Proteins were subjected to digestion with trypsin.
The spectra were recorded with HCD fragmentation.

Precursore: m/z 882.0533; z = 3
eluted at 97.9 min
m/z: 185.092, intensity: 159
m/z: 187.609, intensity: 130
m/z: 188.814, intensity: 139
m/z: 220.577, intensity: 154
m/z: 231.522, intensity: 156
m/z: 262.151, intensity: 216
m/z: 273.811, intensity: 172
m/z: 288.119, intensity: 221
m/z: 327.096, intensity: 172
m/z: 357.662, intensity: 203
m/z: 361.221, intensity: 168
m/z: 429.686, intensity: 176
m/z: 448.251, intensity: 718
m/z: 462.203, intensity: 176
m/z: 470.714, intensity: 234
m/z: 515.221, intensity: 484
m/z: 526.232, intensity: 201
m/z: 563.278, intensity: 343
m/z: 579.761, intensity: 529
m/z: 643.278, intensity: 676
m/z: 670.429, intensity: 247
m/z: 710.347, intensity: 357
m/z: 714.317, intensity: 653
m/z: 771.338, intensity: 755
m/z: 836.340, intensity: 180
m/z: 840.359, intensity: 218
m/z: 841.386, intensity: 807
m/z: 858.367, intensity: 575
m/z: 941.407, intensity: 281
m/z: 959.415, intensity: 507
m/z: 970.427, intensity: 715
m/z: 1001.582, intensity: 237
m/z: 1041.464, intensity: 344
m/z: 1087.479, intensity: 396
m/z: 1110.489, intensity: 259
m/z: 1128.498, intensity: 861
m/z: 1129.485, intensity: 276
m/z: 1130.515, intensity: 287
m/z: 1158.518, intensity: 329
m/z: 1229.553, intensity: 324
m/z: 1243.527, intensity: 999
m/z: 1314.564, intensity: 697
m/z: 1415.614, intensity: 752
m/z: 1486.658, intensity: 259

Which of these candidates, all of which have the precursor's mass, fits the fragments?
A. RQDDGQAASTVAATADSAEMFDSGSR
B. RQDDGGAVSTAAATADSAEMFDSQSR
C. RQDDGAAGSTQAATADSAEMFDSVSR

C, namely RQDDGAAGSTQAATADSAEMFDSVSR.

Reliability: high, 99%
Fragment ions: {"y2+": 262.15, "y3+": 361.22, "y4+": 448.25, "y5+": 563.28, "y6+": 710.35, "y7+": 841.39, "y8+": 970.43, "y9+": 1041.46, "y10+": 1128.50, "y11+": 1243.53, "y12+": 1314.56, "y13+": 1415.61, "y14+": 1486.66, "b4+": 515.22, "b6+": 643.28, "b7+": 714.32, "b7++": 357.66, "b8+": 771.34, "b9+": 858.37, "b9++": 429.69, "b10+": 959.42, "b11+": 1087.48, "b12+": 1158.52, "b12++": 579.76, "b13+": 1229.55, "y10-H2O+": 1110.49, "b9-H2O+": 840.36, "b10-H2O+": 941.41, "a12+": 1130.52, "int TAD": 288.12}